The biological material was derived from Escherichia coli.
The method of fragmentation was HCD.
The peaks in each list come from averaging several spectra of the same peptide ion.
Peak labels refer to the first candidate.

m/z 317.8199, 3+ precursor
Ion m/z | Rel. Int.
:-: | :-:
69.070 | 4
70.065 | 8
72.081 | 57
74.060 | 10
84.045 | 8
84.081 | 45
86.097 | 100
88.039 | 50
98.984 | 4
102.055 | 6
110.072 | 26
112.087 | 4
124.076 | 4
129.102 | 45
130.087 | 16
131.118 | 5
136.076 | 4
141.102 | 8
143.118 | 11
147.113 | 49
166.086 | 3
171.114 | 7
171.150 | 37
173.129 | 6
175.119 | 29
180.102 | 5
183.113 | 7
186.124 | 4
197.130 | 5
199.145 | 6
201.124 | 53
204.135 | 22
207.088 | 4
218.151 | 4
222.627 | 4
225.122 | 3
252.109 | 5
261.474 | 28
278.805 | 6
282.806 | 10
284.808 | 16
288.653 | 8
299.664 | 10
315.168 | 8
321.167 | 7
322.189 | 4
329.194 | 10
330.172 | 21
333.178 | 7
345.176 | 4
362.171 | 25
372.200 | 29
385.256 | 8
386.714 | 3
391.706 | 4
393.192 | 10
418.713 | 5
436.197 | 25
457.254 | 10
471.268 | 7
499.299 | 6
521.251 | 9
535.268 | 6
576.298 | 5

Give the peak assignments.
147.113 y1, 74.060 y1^2+, 204.135 y2, 333.178 y3, 576.298 y5, 288.653 y5^2+, 362.171 y6^2+, 418.713 y7^2+, 129.102 y1-H2O, 130.087 y1-NH3, 186.124 y2-H2O, 315.168 y3-H2O, 222.627 y4-NH3^2+, 330.172 y6-CH4SO^2+, 386.714 y7-CH4SO^2+, 88.039 a1, 201.124 a2, 84.045 immonium E-H2O, 84.081 immonium K-NH3, 86.097 immonium L/I, 102.055 immonium E

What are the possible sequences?
DLM(+15.99)DKEGK
Est. probability: 99%

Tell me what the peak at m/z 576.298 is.
Assignment for m/z 576.298: y5, i.e. the last 5 residues (DKEGK), charge 1+.